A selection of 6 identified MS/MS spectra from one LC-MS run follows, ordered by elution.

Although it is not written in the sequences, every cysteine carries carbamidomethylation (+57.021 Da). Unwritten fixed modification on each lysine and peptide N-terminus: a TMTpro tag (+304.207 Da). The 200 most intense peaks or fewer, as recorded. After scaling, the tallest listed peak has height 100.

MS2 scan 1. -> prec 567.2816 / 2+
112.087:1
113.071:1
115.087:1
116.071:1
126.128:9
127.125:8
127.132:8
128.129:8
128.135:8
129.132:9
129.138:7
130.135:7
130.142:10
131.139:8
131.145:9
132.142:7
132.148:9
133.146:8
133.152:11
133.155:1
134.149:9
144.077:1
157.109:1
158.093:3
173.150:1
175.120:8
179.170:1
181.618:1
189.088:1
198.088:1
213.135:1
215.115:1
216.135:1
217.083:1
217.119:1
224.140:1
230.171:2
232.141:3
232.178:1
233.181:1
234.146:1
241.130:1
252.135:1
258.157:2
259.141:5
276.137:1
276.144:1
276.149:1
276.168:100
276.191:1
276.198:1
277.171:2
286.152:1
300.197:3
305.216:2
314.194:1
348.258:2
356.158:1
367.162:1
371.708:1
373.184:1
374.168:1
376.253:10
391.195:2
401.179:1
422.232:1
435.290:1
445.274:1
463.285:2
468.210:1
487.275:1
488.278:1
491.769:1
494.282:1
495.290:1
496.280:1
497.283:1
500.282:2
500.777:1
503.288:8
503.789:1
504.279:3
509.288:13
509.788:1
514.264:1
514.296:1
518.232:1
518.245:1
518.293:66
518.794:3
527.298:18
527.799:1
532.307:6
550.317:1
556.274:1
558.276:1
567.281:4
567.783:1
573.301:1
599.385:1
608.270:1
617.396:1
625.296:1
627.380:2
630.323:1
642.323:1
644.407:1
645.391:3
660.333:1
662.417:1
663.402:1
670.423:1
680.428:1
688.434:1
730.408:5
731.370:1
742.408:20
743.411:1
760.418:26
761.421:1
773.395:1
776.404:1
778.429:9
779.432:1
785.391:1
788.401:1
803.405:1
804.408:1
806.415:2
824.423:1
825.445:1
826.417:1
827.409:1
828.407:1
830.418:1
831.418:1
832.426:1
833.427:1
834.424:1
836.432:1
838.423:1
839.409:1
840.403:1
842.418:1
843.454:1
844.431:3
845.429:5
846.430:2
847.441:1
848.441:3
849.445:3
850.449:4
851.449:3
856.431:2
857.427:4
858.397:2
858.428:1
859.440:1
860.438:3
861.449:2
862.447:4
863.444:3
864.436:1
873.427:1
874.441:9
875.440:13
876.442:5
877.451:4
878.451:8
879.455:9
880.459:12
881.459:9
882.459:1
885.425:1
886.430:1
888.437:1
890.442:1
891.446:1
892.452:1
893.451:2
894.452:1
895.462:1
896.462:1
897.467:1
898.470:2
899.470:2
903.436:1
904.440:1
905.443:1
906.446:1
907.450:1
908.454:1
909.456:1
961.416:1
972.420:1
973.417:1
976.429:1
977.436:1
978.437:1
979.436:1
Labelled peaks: y1 +R at 175.120, y2 +T at 276.168, y3 +D at 391.195, y4 +L at 504.279, b1 +A at 376.253, b2 +S at 463.285, b5 +S[Phospho]LD at 858.397, y1-H2O at 157.109, y1-NH3 at 158.093, y2-H2O at 258.157, y2-NH3 at 259.141, y3-H2O at 373.184, y3-NH3 at 374.168, y5-H3PO4 at 573.301, y6-H3PO4 at 660.333, b2-H2O at 445.274, b3-H3PO4 at 532.307, b4-H3PO4 at 645.391, b5-H3PO4 at 760.418, a1 at 348.258, a2 at 435.290, precursor-H3PO4++ at 518.293, precursor-H2O++ at 558.276, precursor++ at 567.281, int. DT-CO at 189.088, int. DT at 217.083, immonium R-NH3 at 112.087, tag ion at 305.216, reporter ion at 126.128, reporter ion at 127.125, reporter ion at 127.132, reporter ion at 128.129, reporter ion at 128.135, reporter ion at 129.132, reporter ion at 129.138, reporter ion at 130.135, reporter ion at 130.142, reporter ion at 131.139, reporter ion at 131.145, reporter ion at 132.142, reporter ion at 132.148, reporter ion at 133.146, reporter ion at 133.152, reporter ion at 133.155, reporter ion at 134.149, y2 iso1 at 277.171, precursor-H3PO4++ iso1 at 518.794, precursor++ iso1 at 567.783, b5-H3PO4 iso1 at 761.421
Ranking:
* ASS[Phospho]LDTR, 0.95
Molecular formula: C37[13C]7H78N11[15N]2O19P; Monoisotopic mass: 1132.5450 Da; Mass error: +3.2 ppm; Matched intensity: 60%; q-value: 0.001; Protein match: Voltage-dependent calcium channel beta subunit-associated regulatory protein (Cbarp, Q66L44); Organism: Mus musculus; Precursor neutral mass: 1132.549 Da; Residues the ladder does not order: none

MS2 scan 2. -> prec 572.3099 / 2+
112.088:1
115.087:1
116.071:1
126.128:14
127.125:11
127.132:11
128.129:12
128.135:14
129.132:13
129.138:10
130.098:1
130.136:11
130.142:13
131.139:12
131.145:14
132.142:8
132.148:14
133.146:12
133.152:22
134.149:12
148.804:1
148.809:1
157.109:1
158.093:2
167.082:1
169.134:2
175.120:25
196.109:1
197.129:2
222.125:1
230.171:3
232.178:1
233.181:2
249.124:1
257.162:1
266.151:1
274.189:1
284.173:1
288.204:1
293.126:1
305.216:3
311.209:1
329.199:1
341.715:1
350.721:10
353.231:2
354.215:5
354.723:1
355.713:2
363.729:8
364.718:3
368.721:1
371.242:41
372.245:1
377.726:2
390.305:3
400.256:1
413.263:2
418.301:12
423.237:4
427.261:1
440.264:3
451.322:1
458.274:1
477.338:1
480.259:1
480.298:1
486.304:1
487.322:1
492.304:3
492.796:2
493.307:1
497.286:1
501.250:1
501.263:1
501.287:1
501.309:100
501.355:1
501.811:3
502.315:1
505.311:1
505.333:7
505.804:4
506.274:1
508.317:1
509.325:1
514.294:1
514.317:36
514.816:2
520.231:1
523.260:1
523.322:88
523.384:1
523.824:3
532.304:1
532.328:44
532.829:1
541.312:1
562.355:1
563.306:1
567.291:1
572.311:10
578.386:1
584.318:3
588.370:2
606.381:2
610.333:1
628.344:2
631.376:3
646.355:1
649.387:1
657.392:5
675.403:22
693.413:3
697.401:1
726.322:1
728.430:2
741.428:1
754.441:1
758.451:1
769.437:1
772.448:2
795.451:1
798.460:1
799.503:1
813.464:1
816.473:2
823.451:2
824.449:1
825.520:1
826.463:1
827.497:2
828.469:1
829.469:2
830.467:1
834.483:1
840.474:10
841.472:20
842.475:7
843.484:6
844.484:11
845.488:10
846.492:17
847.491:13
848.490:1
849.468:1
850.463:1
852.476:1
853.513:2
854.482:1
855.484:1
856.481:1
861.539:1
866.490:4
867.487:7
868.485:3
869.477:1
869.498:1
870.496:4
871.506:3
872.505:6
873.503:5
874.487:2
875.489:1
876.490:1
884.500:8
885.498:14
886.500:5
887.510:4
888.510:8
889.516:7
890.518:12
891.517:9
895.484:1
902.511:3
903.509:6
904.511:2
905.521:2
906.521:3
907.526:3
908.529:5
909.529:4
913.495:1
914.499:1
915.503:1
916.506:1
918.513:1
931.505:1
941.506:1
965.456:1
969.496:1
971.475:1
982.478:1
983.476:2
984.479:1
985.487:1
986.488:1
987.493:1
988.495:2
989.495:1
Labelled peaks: y1 +R at 175.120, y2 +V at 274.189, y3 +P at 371.242, y6 +STS[Phospho] at 726.322, b1 +L at 418.301, b2 +S at 505.333, b3 +T at 606.381, b6 +S[Phospho]PV at 969.496, y1-H2O at 157.109, y1-NH3 at 158.093, y2-NH3 at 257.162, y3-H2O at 353.231, y3-NH3 at 354.215, y4-H3PO4 at 440.264, y4-H2O at 520.231, y5-H3PO4 at 541.312, y6-H3PO4 at 628.344, b2-H2O at 487.322, b3-H2O at 588.370, b4-H3PO4 at 675.403, a1 at 390.305, a2 at 477.338, a3 at 578.386, a6 at 941.506, precursor-H3PO4++ at 523.322, precursor-H2O++ at 563.306, precursor++ at 572.311, immonium R-NH3 at 112.088, tag ion at 305.216, reporter ion at 126.128, reporter ion at 127.125, reporter ion at 127.132, reporter ion at 128.129, reporter ion at 128.135, reporter ion at 129.132, reporter ion at 129.138, reporter ion at 130.136, reporter ion at 130.142, reporter ion at 131.139, reporter ion at 131.145, reporter ion at 132.142, reporter ion at 132.148, reporter ion at 133.146, reporter ion at 133.152, reporter ion at 134.149, y3 iso1 at 372.245, precursor-H3PO4++ iso1 at 523.824
Ranking:
* LSTS[Phospho]PVR, 0.99
Molecular formula: C40[13C]7H84N11[15N]2O17P; Monoisotopic mass: 1142.6021 Da; Mass error: +2.7 ppm; Matched intensity: 44%; Protein match: Band 4.1-like protein 3 (Epb41l3, Q9WV92); Organism: Mus musculus; Precursor neutral mass: 1142.605 Da; Residues the ladder does not order: none

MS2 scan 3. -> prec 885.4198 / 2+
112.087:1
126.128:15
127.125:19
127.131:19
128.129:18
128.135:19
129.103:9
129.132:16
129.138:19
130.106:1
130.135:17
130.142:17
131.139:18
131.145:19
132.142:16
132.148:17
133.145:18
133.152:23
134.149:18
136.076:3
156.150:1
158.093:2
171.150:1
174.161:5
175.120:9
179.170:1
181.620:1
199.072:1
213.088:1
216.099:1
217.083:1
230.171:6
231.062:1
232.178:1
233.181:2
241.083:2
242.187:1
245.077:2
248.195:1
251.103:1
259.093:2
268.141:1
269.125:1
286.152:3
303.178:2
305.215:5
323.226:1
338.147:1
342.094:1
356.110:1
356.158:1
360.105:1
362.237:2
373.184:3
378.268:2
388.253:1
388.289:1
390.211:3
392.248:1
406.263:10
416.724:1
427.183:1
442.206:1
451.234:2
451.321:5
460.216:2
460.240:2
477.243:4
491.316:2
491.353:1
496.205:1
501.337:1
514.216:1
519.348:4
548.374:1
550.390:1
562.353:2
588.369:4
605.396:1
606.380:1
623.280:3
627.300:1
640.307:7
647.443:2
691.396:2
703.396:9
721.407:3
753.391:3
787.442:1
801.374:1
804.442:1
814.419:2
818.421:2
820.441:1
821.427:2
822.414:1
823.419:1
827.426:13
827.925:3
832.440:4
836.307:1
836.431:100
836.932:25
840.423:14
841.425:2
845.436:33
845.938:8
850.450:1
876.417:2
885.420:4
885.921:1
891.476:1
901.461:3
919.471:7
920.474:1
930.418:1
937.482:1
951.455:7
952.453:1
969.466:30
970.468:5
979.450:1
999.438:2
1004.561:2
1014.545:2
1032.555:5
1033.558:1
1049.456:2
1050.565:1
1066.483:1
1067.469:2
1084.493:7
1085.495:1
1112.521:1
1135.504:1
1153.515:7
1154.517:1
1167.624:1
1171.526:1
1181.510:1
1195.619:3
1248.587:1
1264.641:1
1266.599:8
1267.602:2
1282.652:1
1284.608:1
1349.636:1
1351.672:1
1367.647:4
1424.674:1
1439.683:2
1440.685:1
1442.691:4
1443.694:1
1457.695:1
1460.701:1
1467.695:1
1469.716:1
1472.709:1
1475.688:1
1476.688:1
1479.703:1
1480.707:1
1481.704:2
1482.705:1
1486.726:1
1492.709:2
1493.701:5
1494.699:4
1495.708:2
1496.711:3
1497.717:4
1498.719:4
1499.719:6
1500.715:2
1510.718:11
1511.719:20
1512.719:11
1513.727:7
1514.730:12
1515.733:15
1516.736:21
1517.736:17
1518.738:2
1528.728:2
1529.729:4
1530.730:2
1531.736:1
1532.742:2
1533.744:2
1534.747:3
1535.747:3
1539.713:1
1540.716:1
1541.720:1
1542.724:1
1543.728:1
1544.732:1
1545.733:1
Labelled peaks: y1 +R at 175.120, y2 +Q at 303.178, y3 +S at 390.211, y4 +S at 477.243, y5 +Y at 640.307, y6 +I at 753.391, y7 +S at 840.423, y8 +E at 969.466, y9 +D at 1084.493, b1 +T at 406.263, b2 +L at 519.348, b4 +S[Phospho]D at 801.374, b5 +E at 930.418, y1-NH3 at 158.093, y2-NH3 at 286.152, y3-NH3 at 373.184, y4-NH3 at 460.216, y5-NH3 at 623.280, y7-H2O at 822.414, y8-H2O at 951.455, y9-H2O at 1066.483, y9-NH3 at 1067.469, y10-H3PO4 at 1153.515, y11-H3PO4 at 1266.599, b2-H2O at 501.337, b3-H3PO4 at 588.369, b4-H3PO4 at 703.396, b5-H3PO4 at 832.440, b6-H3PO4 at 919.471, b6-H2O at 999.438, b7-H3PO4 at 1032.555, b7-H2O at 1112.521, b8-H3PO4 at 1195.619, b9-H3PO4 at 1282.652, a1 at 378.268, a2 at 491.353, precursor-H3PO4++ at 836.431, precursor-H2O++ at 876.417, precursor++ at 885.420, int. ES-H2O at 199.072, int. SQ at 216.099, int. ES at 217.083, int. DE at 245.077, int. YS at 251.103, immonium R-NH3 at 112.087, immonium Y at 136.076, tag ion at 305.215, reporter ion at 126.128, reporter ion at 127.125, reporter ion at 127.131, reporter ion at 128.129, reporter ion at 128.135, reporter ion at 129.132, reporter ion at 129.138, reporter ion at 130.135, reporter ion at 130.142, reporter ion at 131.139, reporter ion at 131.145, reporter ion at 132.142, reporter ion at 132.148, reporter ion at 133.145, reporter ion at 133.152, reporter ion at 134.149, y7-H2O iso1 at 823.419, precursor-H3PO4++ iso1 at 836.932, y7 iso1 at 841.425, precursor++ iso1 at 885.921, b6-H3PO4 iso1 at 920.474, y8-H2O iso1 at 952.453, y8 iso1 at 970.468, b7-H3PO4 iso1 at 1033.558, y9 iso1 at 1085.495, y10-H3PO4 iso1 at 1154.517, y11-H3PO4 iso1 at 1267.602
Ranking:
* TLS[Phospho]DESIYSSQR, 0.99
Molecular formula: C65[13C]7H118N17[15N]2O30P; Monoisotopic mass: 1768.8205 Da; Mass error: +2.6 ppm; Matched intensity: 63%; Protein match: Signal-induced proliferation-associated 1-like protein 1 (Sipa1l1, Q8C0T5); Organism: Mus musculus; Precursor neutral mass: 1768.825 Da; Residues the ladder does not order: none

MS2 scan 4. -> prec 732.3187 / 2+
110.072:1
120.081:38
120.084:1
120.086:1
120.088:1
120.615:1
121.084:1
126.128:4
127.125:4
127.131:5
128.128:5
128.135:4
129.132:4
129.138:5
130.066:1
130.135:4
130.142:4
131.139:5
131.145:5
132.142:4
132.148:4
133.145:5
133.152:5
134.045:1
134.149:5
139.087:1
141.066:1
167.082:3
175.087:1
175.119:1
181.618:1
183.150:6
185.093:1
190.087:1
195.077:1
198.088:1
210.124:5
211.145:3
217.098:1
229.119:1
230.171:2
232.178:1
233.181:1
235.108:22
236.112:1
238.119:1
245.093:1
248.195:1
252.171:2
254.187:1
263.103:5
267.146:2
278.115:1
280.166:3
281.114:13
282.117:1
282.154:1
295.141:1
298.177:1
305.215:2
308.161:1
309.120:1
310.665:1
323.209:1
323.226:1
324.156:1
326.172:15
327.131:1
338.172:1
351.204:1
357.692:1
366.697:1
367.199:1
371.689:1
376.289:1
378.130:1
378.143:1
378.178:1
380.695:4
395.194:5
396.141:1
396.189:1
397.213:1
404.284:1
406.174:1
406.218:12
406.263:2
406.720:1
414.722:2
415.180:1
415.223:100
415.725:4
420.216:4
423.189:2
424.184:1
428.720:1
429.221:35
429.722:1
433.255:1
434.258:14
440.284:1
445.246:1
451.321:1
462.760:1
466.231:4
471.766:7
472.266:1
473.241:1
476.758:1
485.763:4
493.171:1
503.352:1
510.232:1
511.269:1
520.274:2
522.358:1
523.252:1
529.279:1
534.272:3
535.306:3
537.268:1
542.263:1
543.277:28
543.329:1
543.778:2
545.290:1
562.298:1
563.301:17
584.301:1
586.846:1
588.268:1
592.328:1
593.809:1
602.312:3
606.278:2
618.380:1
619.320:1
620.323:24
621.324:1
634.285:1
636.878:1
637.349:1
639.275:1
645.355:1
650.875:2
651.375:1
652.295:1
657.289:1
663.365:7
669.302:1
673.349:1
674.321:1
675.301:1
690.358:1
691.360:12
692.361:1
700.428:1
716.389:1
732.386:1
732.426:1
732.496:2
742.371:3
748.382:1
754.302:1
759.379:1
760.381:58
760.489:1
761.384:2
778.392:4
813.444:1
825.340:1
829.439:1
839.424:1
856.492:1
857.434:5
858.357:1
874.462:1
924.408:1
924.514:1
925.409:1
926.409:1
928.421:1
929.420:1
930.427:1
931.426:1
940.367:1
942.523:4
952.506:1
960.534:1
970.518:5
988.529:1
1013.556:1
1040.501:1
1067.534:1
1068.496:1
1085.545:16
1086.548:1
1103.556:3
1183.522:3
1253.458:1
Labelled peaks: y2 +FD at 281.114, y3 +D at 396.141, y5 +PL at 606.278, b1 +E at 434.258, b2 +E at 563.301, b3 +G at 620.323, b4 +A at 691.360, b5 +S[Phospho] at 858.357, b7 +PL at 1068.496, b8 +D at 1183.522, y2-H2O at 263.103, y3-H2O at 378.130, y5-H2O at 588.268, y6-H3PO4 at 675.301, b2-H2O at 545.290, b3-H2O at 602.312, b4-H2O at 673.349, b5-H3PO4 at 760.381, b6-H3PO4 at 857.434, b7-H3PO4 at 970.518, b8-H3PO4 at 1085.545, a1 at 406.263, a2 at 535.306, a3 at 592.328, a4 at 663.365, a7 at 1040.501, int. PL-CO at 183.150, int. PL at 211.145, int. LD at 229.119, int. PLD at 326.172, int. S[Phospho]PL at 378.143, int. PLDF at 473.241, int. S[Phospho]PLD at 493.171, immonium F at 120.081, tag ion at 305.215, reporter ion at 126.128, reporter ion at 127.125, reporter ion at 127.131, reporter ion at 128.128, reporter ion at 128.135, reporter ion at 129.132, reporter ion at 129.138, reporter ion at 130.135, reporter ion at 130.142, reporter ion at 131.139, reporter ion at 131.145, reporter ion at 132.142, reporter ion at 132.148, reporter ion at 133.145, reporter ion at 133.152, reporter ion at 134.149, y2 iso1 at 282.117, b3 iso1 at 621.324, b4 iso1 at 692.361, b5-H3PO4 iso1 at 761.384, b8-H3PO4 iso1 at 1086.548
Ranking:
* EEGAS[Phospho]PLDFD, 0.99
Molecular formula: C54[13C]7H92N11[15N]2O26P; Monoisotopic mass: 1462.6190 Da; Mass error: +2.7 ppm; Matched intensity: 50%; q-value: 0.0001; Protein match: Vesicle-fusing ATPase (Nsf, P46460); Organism: Mus musculus; Precursor neutral mass: 1462.623 Da; Residues the ladder does not order: P6-L7, F9-D10

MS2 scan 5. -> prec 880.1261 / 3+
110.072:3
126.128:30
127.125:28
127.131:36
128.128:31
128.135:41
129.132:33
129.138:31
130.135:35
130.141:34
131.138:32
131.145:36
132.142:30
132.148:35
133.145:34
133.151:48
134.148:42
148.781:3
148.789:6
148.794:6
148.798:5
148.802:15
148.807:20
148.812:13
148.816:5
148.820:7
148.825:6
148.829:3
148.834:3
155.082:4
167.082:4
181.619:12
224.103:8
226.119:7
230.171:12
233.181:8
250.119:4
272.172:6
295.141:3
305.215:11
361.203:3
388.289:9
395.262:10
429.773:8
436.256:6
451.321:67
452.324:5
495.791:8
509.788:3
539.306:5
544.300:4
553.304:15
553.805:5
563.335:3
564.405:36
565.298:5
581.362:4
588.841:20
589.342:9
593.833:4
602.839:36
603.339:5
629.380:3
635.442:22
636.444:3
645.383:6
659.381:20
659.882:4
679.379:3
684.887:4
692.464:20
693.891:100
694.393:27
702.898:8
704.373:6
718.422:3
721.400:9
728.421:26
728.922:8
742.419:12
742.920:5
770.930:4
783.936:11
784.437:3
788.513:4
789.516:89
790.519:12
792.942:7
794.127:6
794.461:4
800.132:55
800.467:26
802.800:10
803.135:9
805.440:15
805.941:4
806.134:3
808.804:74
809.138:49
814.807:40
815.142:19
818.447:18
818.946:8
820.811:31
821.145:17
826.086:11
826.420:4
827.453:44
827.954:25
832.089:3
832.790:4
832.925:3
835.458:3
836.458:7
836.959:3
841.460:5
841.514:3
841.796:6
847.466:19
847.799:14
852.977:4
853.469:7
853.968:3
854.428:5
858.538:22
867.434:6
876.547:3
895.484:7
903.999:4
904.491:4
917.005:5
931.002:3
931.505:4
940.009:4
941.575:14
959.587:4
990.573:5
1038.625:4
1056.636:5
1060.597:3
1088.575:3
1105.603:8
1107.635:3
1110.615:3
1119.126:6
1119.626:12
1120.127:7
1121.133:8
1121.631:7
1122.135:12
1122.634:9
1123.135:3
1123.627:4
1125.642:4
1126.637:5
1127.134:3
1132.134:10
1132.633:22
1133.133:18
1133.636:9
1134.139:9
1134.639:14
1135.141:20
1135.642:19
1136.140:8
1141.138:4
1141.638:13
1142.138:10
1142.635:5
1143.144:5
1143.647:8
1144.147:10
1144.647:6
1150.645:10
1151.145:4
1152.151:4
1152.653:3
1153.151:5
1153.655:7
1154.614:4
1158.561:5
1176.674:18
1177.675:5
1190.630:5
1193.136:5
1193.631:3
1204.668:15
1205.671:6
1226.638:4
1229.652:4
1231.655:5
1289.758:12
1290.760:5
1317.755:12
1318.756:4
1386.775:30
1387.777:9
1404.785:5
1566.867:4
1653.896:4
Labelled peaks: y1 +K at 451.321, y2 +L at 564.405, y3 +A at 635.442, y4 +G at 692.464, y5 +P at 789.516, y5++ at 395.262, y8 +PTS[Phospho] at 1154.614, b1 +M at 436.256, b2 +E at 565.298, b3 +R at 721.400, b3++ at 361.203, b4 +P at 818.447, b6++ +SI at 509.788, b7 +S at 1105.603, b7++ at 553.304, b8 +V at 1204.668, b8++ at 602.839, b9 +I at 1317.755, b9++ at 659.381, y6-H3PO4 at 858.538, y6-H3PO4++ at 429.773, y7-H3PO4 at 959.587, y8-H3PO4 at 1056.636, b3-NH3 at 704.373, b7-NH3 at 1088.575, b7-H2O++ at 544.300, b8-H2O++ at 593.833, b10-H3PO4 at 1386.775, b10-H3PO4++ at 693.891, b11-H3PO4++ at 742.419, b12-H3PO4++ at 792.942, b12-H2O++ at 832.925, a8 at 1176.674, a9 at 1289.758, precursor-H3PO4+++ at 847.466, int. PG at 155.082, int. PGA at 226.119, tag ion at 305.215, reporter ion at 126.128, reporter ion at 127.125, reporter ion at 127.131, reporter ion at 128.128, reporter ion at 128.135, reporter ion at 129.132, reporter ion at 129.138, reporter ion at 130.135, reporter ion at 130.141, reporter ion at 131.138, reporter ion at 131.145, reporter ion at 132.142, reporter ion at 132.148, reporter ion at 133.145, reporter ion at 133.151, reporter ion at 134.148, y1 iso1 at 452.324, b7++ iso1 at 553.805, b8++ iso1 at 603.339, y3 iso1 at 636.444, b9++ iso1 at 659.882, b10-H3PO4++ iso1 at 694.393, b11-H3PO4++ iso1 at 742.920, y5 iso1 at 790.519, precursor-H3PO4+++ iso1 at 847.799, a8 iso1 at 1177.675, b8 iso1 at 1205.671, a9 iso1 at 1290.760, b9 iso1 at 1318.756, b10-H3PO4 iso1 at 1387.777
Ranking:
* MERPSISVIS[Phospho]PTS[Phospho]PGALK, 0.99
Molecular formula: C97[13C]14H192N24[15N]4O38P2S; Monoisotopic mass: 2637.3499 Da; Mass error: +2.5 ppm; Matched intensity: 52%; Protein match: Regulating synaptic membrane exocytosis protein 1 (Rims1, Q99NE5); Organism: Mus musculus; Precursor neutral mass: 2637.356 Da; Residues the ladder does not order: S5-I6, P11-S13

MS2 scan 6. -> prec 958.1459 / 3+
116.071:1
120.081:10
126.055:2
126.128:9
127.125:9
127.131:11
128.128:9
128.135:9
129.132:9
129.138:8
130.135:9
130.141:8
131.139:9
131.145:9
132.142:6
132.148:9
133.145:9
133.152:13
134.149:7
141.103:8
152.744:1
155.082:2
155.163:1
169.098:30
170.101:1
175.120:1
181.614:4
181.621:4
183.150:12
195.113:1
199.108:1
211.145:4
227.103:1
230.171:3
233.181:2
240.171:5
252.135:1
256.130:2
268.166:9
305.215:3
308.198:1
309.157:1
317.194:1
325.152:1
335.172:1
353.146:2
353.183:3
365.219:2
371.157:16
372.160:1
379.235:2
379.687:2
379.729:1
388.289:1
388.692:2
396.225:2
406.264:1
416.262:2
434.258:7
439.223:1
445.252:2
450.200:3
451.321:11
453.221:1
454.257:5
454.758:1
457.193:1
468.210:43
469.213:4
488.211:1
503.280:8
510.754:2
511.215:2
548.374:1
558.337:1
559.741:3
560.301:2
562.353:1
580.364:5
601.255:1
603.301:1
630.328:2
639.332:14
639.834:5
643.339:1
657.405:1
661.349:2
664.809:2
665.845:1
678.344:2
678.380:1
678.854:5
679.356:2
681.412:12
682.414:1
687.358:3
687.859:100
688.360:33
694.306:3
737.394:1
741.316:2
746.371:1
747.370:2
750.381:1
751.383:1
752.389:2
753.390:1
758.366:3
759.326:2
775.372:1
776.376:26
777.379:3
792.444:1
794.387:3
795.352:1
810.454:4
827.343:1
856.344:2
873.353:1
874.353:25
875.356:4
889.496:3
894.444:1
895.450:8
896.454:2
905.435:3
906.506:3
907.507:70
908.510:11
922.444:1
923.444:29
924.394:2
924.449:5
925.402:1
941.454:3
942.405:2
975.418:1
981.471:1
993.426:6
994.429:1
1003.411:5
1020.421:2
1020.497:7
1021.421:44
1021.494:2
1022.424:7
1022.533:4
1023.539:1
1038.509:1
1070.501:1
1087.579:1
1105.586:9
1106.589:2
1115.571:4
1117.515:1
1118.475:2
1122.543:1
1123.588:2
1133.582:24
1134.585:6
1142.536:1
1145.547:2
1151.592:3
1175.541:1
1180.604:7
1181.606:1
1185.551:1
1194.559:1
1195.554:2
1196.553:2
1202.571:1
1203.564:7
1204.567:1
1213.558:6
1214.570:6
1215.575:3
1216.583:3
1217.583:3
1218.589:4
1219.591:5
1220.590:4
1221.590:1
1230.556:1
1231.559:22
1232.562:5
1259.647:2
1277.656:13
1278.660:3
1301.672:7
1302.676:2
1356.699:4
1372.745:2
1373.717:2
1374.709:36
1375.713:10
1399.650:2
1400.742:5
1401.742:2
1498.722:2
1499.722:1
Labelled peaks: y1 +K at 451.321, y2 +E at 580.364, y3 +T at 681.412, y4 +E at 810.454, y5 +P at 907.507, y5++ at 454.257, y6 +D at 1022.533, y7 +T at 1123.588, y8 +G at 1180.604, y9 +P at 1277.656, y9++ at 639.332, y10 +P at 1374.709, y10++ at 687.859, y11++ +V at 737.394, b1 +E at 434.258, b2 +S[Phospho] at 601.255, b4 +GT at 759.326, b5 +D at 874.353, b6 +F at 1021.421, b7 +P at 1118.475, b8 +I at 1231.559, b10 +PA at 1399.650, b11 +V at 1498.722, y2-H2O at 562.353, y4-H2O at 792.444, y5-H2O at 889.496, y5-H2O++ at 445.252, y9-H2O at 1259.647, y9-H2O++ at 630.328, y10-H2O at 1356.699, y10-H2O++ at 678.854, b2-H3PO4 at 503.280, b3-H3PO4 at 560.301, b4-H3PO4 at 661.349, b4-H2O at 741.316, b5-H3PO4 at 776.376, b5-H2O at 856.344, b6-H3PO4 at 923.444, b6-H2O at 1003.411, b7-H3PO4 at 1020.497, b8-H3PO4 at 1133.582, b8-H2O at 1213.558, b10-H3PO4 at 1301.672, b11-H3PO4 at 1400.742, a1 at 406.264, a6 at 993.426, a8 at 1203.564, int. PA-CO at 141.103, int. PG at 155.082, int. PA at 169.098, int. PI-CO at 183.150, int. PP at 195.113, int. PE-CO at 199.108, int. PI at 211.145, int. PE at 227.103, int. PPG at 252.135, int. PGT at 256.130, int. PAV at 268.166, int. PIP at 308.198, int. PPGT at 353.183, int. PAVP at 365.219, int. PGTD at 371.157, int. PIPA at 379.235, int. PETE at 457.193, int. PPGTD at 468.210, immonium F at 120.081, tag ion at 305.215, reporter ion at 126.128, reporter ion at 127.125, reporter ion at 127.131, reporter ion at 128.128, reporter ion at 128.135, reporter ion at 129.132, reporter ion at 129.138, reporter ion at 130.135, reporter ion at 130.141, reporter ion at 131.139, reporter ion at 131.145, reporter ion at 132.142, reporter ion at 132.148, reporter ion at 133.145, reporter ion at 133.152, reporter ion at 134.149, int. PA iso1 at 170.101, int. PGTD iso1 at 372.160, y5++ iso1 at 454.758, int. PPGTD iso1 at 469.213, y9++ iso1 at 639.834, y10-H2O++ iso1 at 679.356, y3 iso1 at 682.414, y10++ iso1 at 688.360, b5-H3PO4 iso1 at 777.379, b5 iso1 at 875.356, y5 iso1 at 908.510, b6-H3PO4 iso1 at 924.449, a6 iso1 at 994.429, b7-H3PO4 iso1 at 1021.494, b6 iso1 at 1022.424, y6 iso1 at 1023.539, b8-H3PO4 iso1 at 1134.585, y8 iso1 at 1181.606, a8 iso1 at 1204.567, b8-H2O iso1 at 1214.570, b8-H2O iso2 at 1215.575, b8-H2O iso3 at 1216.583, b8 iso1 at 1232.562, y9 iso1 at 1278.660, b10-H3PO4 iso1 at 1302.676, y10 iso1 at 1375.713, b11-H3PO4 iso1 at 1401.742, b11 iso1 at 1499.722
Ranking:
* ES[Phospho]GTDFPIPAVPPGTDPETEK, 0.98
Molecular formula: C112[13C]14H197N24[15N]4O45P; Monoisotopic mass: 2871.4076 Da; Mass error: +2.9 ppm; Matched intensity: 85%; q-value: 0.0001; Protein match: Septin-4 (Septin4, P28661); Organism: Mus musculus; Precursor neutral mass: 2871.416 Da; Residues the ladder does not order: G3-T4, P9-A10

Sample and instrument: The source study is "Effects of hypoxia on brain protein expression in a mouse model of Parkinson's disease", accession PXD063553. In terms of species, the sample is from Mus musculus. Substantia nigra lysed in urea/SDS EPPS buffer, reduced, alkylated, SP3 cleanup, Lys-C/trypsin digestion, TMTpro labelling and pooling; Fe-NTA phosphopeptide enrichment, flow-through for total proteome with basic reversed-phase fractionation; Orbitrap Fusion Lumos/Eclipse LC-MS/MS. Recorded for this sample: strain: C57BL/6J; material: substantia nigra; extract: phosphopeptide enrichment (Fe-NTA); method: TMTpro multiplex, Orbitrap LC-MS/MS; mixed conditions: alpha-synuclein monomer or preformed fibril injection, normoxia (21% oxygen) or hypoxia (11% oxygen). Protein cleavage by trypsin. Ions fragmented via HCD.